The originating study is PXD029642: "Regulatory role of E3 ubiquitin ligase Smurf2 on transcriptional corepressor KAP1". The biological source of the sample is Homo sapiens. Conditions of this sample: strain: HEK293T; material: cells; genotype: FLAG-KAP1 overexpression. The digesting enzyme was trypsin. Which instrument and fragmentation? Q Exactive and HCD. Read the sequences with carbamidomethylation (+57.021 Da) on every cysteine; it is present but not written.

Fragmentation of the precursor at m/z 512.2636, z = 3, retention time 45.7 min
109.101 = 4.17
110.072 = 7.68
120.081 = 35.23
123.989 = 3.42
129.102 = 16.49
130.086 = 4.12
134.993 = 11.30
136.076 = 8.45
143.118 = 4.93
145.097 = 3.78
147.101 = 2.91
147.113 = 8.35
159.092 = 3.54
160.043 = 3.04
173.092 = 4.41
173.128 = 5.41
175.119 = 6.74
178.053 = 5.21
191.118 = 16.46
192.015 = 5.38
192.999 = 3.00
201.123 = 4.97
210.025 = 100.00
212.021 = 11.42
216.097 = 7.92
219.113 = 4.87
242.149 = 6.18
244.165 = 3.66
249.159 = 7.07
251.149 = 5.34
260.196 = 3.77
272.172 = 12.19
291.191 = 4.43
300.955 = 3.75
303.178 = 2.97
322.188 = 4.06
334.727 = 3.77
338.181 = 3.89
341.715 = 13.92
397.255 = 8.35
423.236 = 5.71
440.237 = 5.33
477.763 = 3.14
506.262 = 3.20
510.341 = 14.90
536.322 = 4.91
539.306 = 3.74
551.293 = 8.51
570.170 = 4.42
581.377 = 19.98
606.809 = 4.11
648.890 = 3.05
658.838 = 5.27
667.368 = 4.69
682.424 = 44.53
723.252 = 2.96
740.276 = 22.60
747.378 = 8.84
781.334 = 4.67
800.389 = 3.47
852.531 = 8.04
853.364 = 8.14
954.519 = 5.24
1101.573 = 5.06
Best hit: AFSQFSSLQVHQR
Est. probability: 99%
Other possibilities: none
Molecular formula: C68H103N21O20; Calculated monoisotopic mass: 1533.7688 Da; Precursor mass error: +0.1 ppm; Bond coverage: 8 of 12; From protein: Zinc finger protein 45 (ZNF45, Q02386); Organism: Homo sapiens; Stretches of unproven order: A1-F2, S3-Q4, S6-L8
Peak assignments:
* 110.072 = immonium H
* 120.081 = immonium F
* 175.119 = y1
* 191.118 = a2
* 219.113 = b2
* 303.178 = y2
* 440.237 = y3
* 477.763 = y8(2+)
* 506.262 = precursor-H2O(3+)
* 539.306 = y4
* 551.293 = y9(2+)
* 606.809 = y10-NH3(2+)
* 658.838 = y11(2+)
* 667.368 = y5
* 954.519 = y8
* 1101.573 = y9